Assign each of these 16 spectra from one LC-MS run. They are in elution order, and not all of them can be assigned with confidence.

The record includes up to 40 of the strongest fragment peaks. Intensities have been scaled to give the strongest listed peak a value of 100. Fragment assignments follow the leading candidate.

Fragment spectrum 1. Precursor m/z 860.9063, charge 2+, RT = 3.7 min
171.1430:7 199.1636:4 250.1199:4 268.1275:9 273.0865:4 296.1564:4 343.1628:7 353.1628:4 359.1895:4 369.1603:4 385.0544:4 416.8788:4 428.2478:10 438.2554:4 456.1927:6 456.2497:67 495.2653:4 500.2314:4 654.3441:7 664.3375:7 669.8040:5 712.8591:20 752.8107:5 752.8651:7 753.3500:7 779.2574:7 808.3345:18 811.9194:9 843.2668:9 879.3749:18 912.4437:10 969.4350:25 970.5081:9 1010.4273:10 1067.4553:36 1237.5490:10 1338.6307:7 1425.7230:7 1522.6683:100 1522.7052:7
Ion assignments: 456.2497: y4 | 808.3345: y7 +ANS[Phospho] | 879.3749: y8 +A | 1010.4273: y9 +M | 1237.5490: y12 +GIG | 669.8040: y13(2+) +T | 1522.6683: y15 +PS | 912.4437: y9-H3PO4 | 664.3375: y14-H3PO4(2+) | 712.8591: y15-H3PO4(2+) | 811.9194: prec-H3PO4(2+) | 343.1628: int(PSTG)
Sequences that fit:
1) VVPSTGIGMAANS[Phospho]PPSR (probable)
PTMs: phosphorylation on S13
Molecular formula: C69H118N21O26PS
Precursor neutral mass: 1719.798 Da

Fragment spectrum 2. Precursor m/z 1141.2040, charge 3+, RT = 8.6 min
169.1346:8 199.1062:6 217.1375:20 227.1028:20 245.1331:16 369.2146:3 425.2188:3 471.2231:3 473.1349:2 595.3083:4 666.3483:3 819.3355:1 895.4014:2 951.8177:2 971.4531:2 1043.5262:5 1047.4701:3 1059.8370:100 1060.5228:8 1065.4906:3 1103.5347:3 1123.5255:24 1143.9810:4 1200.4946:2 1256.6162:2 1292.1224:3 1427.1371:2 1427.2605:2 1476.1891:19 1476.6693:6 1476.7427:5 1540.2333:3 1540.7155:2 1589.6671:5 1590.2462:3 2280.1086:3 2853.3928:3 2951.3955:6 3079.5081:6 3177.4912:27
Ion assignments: 2951.3955: y26 | 1476.1891: y26(2+) | 1540.7155: y27(2+) +E | 3177.4912: y28 +P | 1059.8370: y28(3+) | 245.1331: b2 +LM | 471.2231: b4 +PE | 2853.3928: y26-H3PO4 | 3079.5081: y28-H3PO4 | 1540.2333: y28-H3PO4(2+) | 217.1375: a2 | 369.2146: int(PTAV) | 595.3083: int(PEPTAV)
Sequences that fit:
1) LMPEPTAVALLYAQQQQQLMHDNMGS[Phospho]GIEK (uncertain)
2) LMPEPT[Phospho]AVALLYAQQQQQLMHDNMGSGIEK (outside chance)
Positional isomers that this scan does not fully resolve.
Precursor neutral mass: 3420.590 Da

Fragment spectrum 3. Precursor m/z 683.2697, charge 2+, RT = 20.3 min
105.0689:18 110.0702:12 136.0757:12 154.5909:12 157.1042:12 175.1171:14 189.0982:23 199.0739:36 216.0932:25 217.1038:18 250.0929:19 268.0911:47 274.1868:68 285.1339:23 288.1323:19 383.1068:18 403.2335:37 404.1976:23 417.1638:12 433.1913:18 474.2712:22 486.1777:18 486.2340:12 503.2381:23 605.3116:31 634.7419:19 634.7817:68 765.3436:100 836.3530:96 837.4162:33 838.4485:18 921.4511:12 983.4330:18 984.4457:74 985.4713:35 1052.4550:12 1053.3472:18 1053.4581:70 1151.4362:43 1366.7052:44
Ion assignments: 175.1171: y1 +R | 274.1868: y2 +V | 403.2335: y3 +E | 474.2712: y4 +A | 605.3116: y5 +M | 765.3436: y6 +C[Carbamidomethyl] | 199.0739: b2-NH3
Sequences that fit:
1) SQS[Phospho]FAC[Carbamidomethyl]MAEVR (probable)
2) S[Phospho]QSFAC[Carbamidomethyl]MAEVR (outside chance)
Positional isomers that this scan does not fully resolve.
PTMs: phosphorylation on S3 and carbamidomethylation on C6
Molecular formula: C52H85N16O21PS2
Precursor neutral mass: 1364.525 Da

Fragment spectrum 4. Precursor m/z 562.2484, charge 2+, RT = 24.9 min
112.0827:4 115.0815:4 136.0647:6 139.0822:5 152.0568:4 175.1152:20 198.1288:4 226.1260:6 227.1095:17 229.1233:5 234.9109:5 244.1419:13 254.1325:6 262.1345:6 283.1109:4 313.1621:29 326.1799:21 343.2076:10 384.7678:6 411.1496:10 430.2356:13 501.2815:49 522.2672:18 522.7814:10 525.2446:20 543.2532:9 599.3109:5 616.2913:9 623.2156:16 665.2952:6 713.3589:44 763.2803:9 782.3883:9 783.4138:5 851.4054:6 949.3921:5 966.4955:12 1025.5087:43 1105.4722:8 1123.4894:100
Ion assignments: 343.2076: y3 +PAR | 430.2356: y4 +S | 501.2815: y5 +A | 713.3589: y7 +PD | 244.1419: b2 +SR | 623.2156: b5 +S[Phospho]PD | 949.3921: b9 | 326.1799: y3-NH3 | 782.3883: y8-H3PO4 | 226.1260: b2-H2O | 227.1095: b2-NH3 | 313.1621: b3-H3PO4 | 525.2446: b5-H3PO4 | 763.2803: b7-H2O | 851.4054: b9-H3PO4 | 1123.4894: prec
Sequences that fit:
1) SRS[Phospho]PDASPAR (secure)
PTMs: phosphorylation on S3
Molecular formula: C41H71N16O19P
Precursor neutral mass: 1122.482 Da

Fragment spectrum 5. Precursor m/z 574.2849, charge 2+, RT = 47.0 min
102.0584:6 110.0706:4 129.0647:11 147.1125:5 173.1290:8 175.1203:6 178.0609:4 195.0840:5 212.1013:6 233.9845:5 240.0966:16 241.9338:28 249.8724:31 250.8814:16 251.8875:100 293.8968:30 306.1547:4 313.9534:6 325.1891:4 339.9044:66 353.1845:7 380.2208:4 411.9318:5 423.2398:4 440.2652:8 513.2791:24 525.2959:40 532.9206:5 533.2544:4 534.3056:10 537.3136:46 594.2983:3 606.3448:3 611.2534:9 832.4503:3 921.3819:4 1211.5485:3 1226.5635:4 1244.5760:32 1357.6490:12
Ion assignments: 175.1203: y1 +R | 611.2534: y5 | 440.2652: b4 | 537.3136: b5 +P | 513.2791: y5-H3PO4 | 423.2398: b4-NH3 | 525.2959: prec-H3PO4(2+)
Sequences that fit:
1) [Acetyl]-AARVPAST[Phospho]PR (uncertain)
2) S[Phospho]ISRSPPPAR (outside chance)
3) [Acetyl]-AARVPAS[Phospho]TPR (outside chance)
Precursor neutral mass: 1146.555 Da

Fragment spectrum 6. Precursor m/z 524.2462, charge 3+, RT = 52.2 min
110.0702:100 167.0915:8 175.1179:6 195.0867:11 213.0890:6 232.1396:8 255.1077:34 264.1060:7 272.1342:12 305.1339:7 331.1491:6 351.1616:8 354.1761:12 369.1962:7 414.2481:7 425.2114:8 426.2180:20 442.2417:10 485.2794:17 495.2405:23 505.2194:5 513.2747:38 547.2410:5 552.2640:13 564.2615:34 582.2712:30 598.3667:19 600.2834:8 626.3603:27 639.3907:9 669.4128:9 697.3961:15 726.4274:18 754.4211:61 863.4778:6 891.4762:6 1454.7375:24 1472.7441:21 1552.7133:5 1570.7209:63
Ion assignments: 175.1179: y1 +R | 232.1396: y2 +G | 369.1962: y3 +H | 426.2180: y4 +G | 272.1342: b2 +DR | 442.2417: b4 +VA | 513.2747: b5 +A | 626.3603: b6 +L | 697.3961: b7 +A | 754.4211: b8 +G | 891.4762: b9 +H | 495.2405: y5-H3PO4 | 582.2712: y6-H3PO4 | 255.1077: b2-NH3 | 354.1761: b3-NH3 | 425.2114: b4-NH3 | 485.2794: a5 | 598.3667: a6 | 726.4274: a8 | 863.4778: a9 | 1570.7209: prec | 167.0915: int(GH-CO) | 195.0867: int(GH) | 110.0702: Imm-H
Sequences that fit:
1) DRVAALAGHSS[Phospho]GHGR (probable)
2) DRVAALAGHS[Phospho]SGHGR (outside chance)
Positional isomers that this scan does not fully resolve.
PTMs: phosphorylation on S11
Molecular formula: C60H100N25O23P
Precursor neutral mass: 1569.717 Da

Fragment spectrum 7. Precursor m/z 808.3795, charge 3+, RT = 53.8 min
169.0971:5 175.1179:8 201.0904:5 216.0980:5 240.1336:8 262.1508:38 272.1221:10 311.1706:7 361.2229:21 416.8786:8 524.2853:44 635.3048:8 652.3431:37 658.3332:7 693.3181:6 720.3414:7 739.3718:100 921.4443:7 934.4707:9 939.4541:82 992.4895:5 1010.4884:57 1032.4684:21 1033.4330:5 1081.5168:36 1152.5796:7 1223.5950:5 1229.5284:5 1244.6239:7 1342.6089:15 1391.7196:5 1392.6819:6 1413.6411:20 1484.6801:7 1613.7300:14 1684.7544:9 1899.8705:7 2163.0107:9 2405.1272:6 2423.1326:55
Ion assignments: 175.1179: y1 +R | 262.1508: y2 +S | 361.2229: y3 +V | 524.2853: y4 +Y | 652.3431: y5 +Q | 739.3718: y6 +S | 939.4541: y8 +EA | 1010.4884: y9 +A | 1081.5168: y10 +A | 1152.5796: y11 +A | 1223.5950: y12 +A | 1342.6089: b13 | 1413.6411: b14 +A | 1484.6801: b15 +A | 1613.7300: b16 +E | 1684.7544: b17 +A | 1899.8705: b19 +SQ | 635.3048: y5-NH3 | 921.4443: y8-H2O | 992.4895: y9-H2O | 934.4707: b9-H3PO4 | 1244.6239: b13-H3PO4 | 658.3332: b14-H3PO4(2+) | 2423.1326: prec | 169.0971: int(PA) | 216.0980: int(SQ) | 240.1336: int(PAA) | 272.1221: int(AAE) | 311.1706: int(PAAA)
Sequences that fit:
1) LTSES[Phospho]PTHVPAAAAAEASQYVSR (uncertain)
2) LTS[Phospho]ESPTHVPAAAAAEASQYVSR (outside chance)
3) LT[Phospho]SESPTHVPAAAAAEASQYVSR (outside chance)
4) LTSESPT[Phospho]HVPAAAAAEASQYVSR (outside chance)
Positional isomers that this scan does not fully resolve.
Precursor neutral mass: 2422.117 Da

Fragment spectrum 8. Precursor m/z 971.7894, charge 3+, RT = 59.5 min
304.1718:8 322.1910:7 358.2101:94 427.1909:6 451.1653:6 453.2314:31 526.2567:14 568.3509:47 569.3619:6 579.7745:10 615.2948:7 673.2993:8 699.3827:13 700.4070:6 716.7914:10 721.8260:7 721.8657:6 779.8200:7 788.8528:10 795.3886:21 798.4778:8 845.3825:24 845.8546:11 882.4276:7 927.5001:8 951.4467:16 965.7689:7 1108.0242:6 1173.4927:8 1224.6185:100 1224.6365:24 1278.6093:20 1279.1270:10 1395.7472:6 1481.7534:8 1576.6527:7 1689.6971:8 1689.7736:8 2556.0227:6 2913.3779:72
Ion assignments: 358.2101: y3 +PNK | 568.3509: y5 +PI | 699.3827: y6 +M | 927.5001: y8 +EV | 1224.6365: y11 +PAE | 1481.7534: y14 +SGL | 322.1910: b3 +HAL | 453.2314: b4 +M | 795.3886: b8 | 882.4276: b9 +S | 716.7914: b14(2+) | 1576.6527: b16 +SG | 1689.6971: b17 +L | 845.3825: b17(2+) | 1173.4927: b23(2+) | 304.1718: b3-H2O | 951.4467: b10-H3PO4 | 779.8200: b16-H2O(2+) | 965.7689: prec-H2O(3+) | 2913.3779: prec | 526.2567: int(PAEEV)
Sequences that fit:
1) HALMPSSASS[Phospho]PQASSGLPAEEVMPIPNK (favoured)
Precursor neutral mass: 2912.346 Da

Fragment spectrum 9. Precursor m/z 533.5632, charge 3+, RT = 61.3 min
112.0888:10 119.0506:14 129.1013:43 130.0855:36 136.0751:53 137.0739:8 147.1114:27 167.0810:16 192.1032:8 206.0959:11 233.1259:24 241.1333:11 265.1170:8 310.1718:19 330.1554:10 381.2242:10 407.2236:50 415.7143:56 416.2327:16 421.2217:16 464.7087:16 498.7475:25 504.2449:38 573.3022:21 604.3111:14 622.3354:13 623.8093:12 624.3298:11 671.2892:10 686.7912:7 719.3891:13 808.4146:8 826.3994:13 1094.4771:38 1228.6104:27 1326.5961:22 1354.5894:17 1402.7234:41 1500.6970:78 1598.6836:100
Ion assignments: 147.1114: y1 +K | 310.1718: y2 +Y | 407.2236: y3 +P | 671.2892: y5 +PS[Phospho] | 265.1170: b2 +YT | 421.2217: b3 +R | 464.7087: b7(2+) | 129.1013: y1-H2O | 130.0855: y1-NH3 | 573.3022: y5-H3PO4 | 415.7143: b7-H3PO4(2+) | 1094.4771: b9-H3PO4 | 1354.5894: b11-H3PO4 | 136.0751: Imm-Y
Sequences that fit:
1) YTRPSRS[Phospho]PS[Phospho]PYK (probable)
2) YTRPS[Phospho]RSPS[Phospho]PYK (outside chance)
Positional isomers that this scan does not fully resolve.
PTMs: phosphorylation on S7 and phosphorylation on S9
Molecular formula: C64H101N19O25P2
Precursor neutral mass: 1597.668 Da

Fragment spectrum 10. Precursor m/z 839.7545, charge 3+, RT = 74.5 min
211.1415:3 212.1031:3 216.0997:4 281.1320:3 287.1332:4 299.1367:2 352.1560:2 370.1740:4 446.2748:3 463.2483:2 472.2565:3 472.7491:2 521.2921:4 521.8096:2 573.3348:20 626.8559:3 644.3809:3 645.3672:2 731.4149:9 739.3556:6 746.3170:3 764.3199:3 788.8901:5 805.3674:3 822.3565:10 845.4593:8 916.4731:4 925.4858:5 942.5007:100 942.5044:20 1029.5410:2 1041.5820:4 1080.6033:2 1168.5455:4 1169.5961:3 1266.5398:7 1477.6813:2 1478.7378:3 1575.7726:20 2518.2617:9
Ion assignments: 573.3348: y5 | 644.3809: y6 +A | 731.4149: y7 +S | 845.4593: y8 +N | 942.5007: y9 +P | 1041.5820: y10 +V | 521.2921: y10(2+) | 216.0997: b2 +NT | 287.1332: b3 +A | 1266.5398: b12 | 1575.7726: b15 +PLV | 925.4858: y9-NH3 | 463.2483: y9-NH3(2+) | 212.1031: int(PN) | 299.1367: int(PNS) | 370.1740: int(PNSA)
Sequences that fit:
1) NTAFSSLVAHS[Phospho]APLVPNSAPLTSR (uncertain)
2) NTAFS[Phospho]SLVAHSAPLVPNSAPLTSR (outside chance)
3) NTAFSS[Phospho]LVAHSAPLVPNSAPLTSR (outside chance)
Positional isomers that this scan does not fully resolve.
Precursor neutral mass: 2516.242 Da

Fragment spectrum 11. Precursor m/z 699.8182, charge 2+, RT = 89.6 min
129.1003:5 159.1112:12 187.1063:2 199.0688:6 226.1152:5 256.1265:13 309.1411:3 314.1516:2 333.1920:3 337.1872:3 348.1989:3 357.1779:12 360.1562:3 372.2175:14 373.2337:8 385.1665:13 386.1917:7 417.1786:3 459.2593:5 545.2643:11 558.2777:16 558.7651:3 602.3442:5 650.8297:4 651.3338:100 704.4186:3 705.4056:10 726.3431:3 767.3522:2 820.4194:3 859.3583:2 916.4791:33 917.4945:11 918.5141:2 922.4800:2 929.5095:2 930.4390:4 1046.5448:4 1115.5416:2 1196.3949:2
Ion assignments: 372.2175: y3 +PQK | 704.4186: y6 +FGK | 916.4791: y8 +PD | 187.1063: b2 +SV | 256.1265: b3-H3PO4 | 385.1665: b4-H3PO4 | 159.1112: a2 | 650.8297: prec-H3PO4(2+) | 333.1920: int(FGK) | 360.1562: int(PDF) | 417.1786: int(PDFG)
Sequences that fit:
1) SVS[Phospho]EPDFGKPQK (uncertain)
2) S[Phospho]VSEPDFGKPQK (outside chance)
Positional isomers that this scan does not fully resolve.
Precursor neutral mass: 1397.622 Da

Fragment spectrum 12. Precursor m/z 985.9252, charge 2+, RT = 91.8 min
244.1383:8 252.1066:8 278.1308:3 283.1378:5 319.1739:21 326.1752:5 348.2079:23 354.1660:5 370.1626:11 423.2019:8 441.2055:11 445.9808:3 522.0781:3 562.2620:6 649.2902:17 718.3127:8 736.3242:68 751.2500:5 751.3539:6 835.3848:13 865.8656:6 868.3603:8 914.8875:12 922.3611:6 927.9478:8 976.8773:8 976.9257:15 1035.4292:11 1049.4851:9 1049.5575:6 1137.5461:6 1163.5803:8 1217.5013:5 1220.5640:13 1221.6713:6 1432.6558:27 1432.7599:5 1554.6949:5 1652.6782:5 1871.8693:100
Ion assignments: 319.1739: y3 +GSR | 562.2620: y5 +QD | 649.2902: y6 +S | 736.3242: y7 +S | 835.3848: y8 +V | 1163.5803: y11 +NIT | 1220.5640: y12 +G | 1432.6558: y14 +PD | 914.8875: y18(2+) | 1035.4292: b11 | 1652.6782: b17 | 244.1383: y2-H2O | 718.3127: y7-H2O | 751.3539: y15-H3PO4(2+) | 283.1378: b4-H2O | 441.2055: b6-H3PO4 | 1137.5461: b13-H3PO4 | 1217.5013: b13-H2O | 1554.6949: b17-H3PO4 | 976.9257: prec-H2O(2+)
Sequences that fit:
1) AATGAS[Phospho]PDGNITVSSQDGSR (secure)
PTMs: phosphorylation on S6
Molecular formula: C74H124N25O36P
Precursor neutral mass: 1969.836 Da

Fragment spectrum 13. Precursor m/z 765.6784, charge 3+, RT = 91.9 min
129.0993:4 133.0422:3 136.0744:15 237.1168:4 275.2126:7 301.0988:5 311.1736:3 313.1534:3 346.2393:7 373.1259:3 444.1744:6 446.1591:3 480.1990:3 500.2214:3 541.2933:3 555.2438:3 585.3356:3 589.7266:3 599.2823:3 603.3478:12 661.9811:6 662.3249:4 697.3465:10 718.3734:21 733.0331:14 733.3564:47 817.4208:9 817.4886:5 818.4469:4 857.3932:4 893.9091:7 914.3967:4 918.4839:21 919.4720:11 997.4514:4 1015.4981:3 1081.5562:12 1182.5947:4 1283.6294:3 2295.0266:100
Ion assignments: 275.2126: y2 +KK | 346.2393: y3 +A | 603.3478: y5 +EQ | 718.3734: y6 +D | 918.4839: y8 +TV | 1081.5562: y9 +Y | 1182.5947: y10 +T | 1283.6294: y11 +T | 585.3356: y5-H2O | 662.3249: y12-NH3(2+) | 697.3465: b7-H3PO4 | 857.3932: b8-H3PO4 | 914.3967: b9-H3PO4 | 733.0331: prec-H3PO4(3+) | 2295.0266: prec | 444.1744: int(DEQA) | 133.0422: Imm-C(cam) | 136.0744: Imm-Y
Sequences that fit:
1) VDS[Phospho]KGEVC[Carbamidomethyl]GTTYTVDEQAKK (probable)
PTMs: phosphorylation on S3 and carbamidomethylation on C8
Molecular formula: C92H152N25O39PS
Precursor neutral mass: 2294.013 Da

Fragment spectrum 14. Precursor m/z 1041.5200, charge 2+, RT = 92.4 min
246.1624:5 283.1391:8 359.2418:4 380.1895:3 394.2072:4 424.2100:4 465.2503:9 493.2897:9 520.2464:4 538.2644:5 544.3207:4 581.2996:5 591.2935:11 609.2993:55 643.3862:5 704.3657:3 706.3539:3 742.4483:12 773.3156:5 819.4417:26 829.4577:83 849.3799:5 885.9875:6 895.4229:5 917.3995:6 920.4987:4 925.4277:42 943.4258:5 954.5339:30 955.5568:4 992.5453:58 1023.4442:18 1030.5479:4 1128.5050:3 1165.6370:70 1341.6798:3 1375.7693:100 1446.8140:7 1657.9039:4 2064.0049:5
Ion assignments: 359.2418: y3 +LAR | 544.3207: y5 +NA | 643.3862: y6 +V | 742.4483: y7 +V | 954.5339: y9 +PD | 1165.6370: y11 +PN | 1375.7693: y13 +PL | 1446.8140: y14 +A | 1657.9039: y17 +PGG | 829.4577: y17(2+) | 885.9875: y18(2+) +L | 917.3995: b10 | 1128.5050: b12 +PN | 920.4987: y19-H2O(2+) | 538.2644: b7-H3PO4 | 609.2993: b8-H3PO4 | 706.3539: b9-H3PO4 | 819.4417: b10-H3PO4 | 1030.5479: b12-H3PO4 | 1341.6798: b15-H3PO4 | 992.5453: prec-H3PO4(2+) | 283.1391: int(PGGA)
Sequences that fit:
1) S[Phospho]GSLPGGAPLPNPDVVNALAR (favoured)
2) SGS[Phospho]LPGGAPLPNPDVVNALAR (outside chance)
Positional isomers that this scan does not fully resolve.
Precursor neutral mass: 2081.025 Da

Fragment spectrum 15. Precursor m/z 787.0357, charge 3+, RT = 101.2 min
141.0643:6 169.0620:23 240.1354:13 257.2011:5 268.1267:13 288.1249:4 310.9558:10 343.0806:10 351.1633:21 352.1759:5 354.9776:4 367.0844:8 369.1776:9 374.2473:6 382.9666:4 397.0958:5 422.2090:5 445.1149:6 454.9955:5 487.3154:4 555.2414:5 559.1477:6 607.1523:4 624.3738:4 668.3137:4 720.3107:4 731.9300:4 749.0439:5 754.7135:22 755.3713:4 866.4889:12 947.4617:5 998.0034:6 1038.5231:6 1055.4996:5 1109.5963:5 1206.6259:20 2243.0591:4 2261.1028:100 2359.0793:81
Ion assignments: 487.3154: y4 | 624.3738: y5 +H | 866.4889: y9 | 1038.5231: y11 +GD | 1206.6259: y13 +PA | 169.0620: b2-H3PO4 | 268.1267: b3-H3PO4 | 369.1776: b4-H3PO4 | 555.2414: b6-H3PO4 | 1055.4996: b10-H3PO4 | 2359.0793: prec
Sequences that fit:
1) [Acetyl]-S[Phospho]GVTADEDKKPAGDGGGAHINLK (probable)
PTMs: acetylation on the N-terminus and phosphorylation on S1
Molecular formula: C95H156N29O39P
Precursor neutral mass: 2358.085 Da

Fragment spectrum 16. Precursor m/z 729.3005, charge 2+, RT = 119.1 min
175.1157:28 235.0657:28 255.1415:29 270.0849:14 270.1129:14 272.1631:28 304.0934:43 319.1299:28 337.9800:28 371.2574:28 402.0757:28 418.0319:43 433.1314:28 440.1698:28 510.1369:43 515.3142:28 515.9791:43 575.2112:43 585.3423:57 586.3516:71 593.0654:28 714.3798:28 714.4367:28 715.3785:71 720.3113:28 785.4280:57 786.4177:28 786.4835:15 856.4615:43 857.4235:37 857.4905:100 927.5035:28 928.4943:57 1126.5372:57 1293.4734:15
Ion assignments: 175.1157: y1 +R | 585.3423: y5 | 714.3798: y6 +E | 785.4280: y7 +A | 856.4615: y8 +A | 927.5035: y9 +A | 402.0757: b3 +S[Phospho]M[Oxidation]S | 255.1415: y2-NH3 | 1126.5372: y11-NH3 | 304.0934: b3-H3PO4 | 433.1314: b4-H3PO4 | 575.2112: b6-H3PO4 | 720.3113: prec-H2O(2+)
Sequences that fit:
1) S[Phospho]M[Oxidation]SEAAAEAELPR (favoured)
2) SM[Oxidation]S[Phospho]EAAAEAELPR (outside chance)
Positional isomers that this scan does not fully resolve.
Precursor neutral mass: 1456.586 Da

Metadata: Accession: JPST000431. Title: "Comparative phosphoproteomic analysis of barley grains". Sample details: organism: Hordeum vulgare; material: seed embryo; extract: phosphopeptide enrichment (HAMMOC). Proteins were subjected to digestion with trypsin. Tandem mass spectra were obtained on TripleTOF 5600.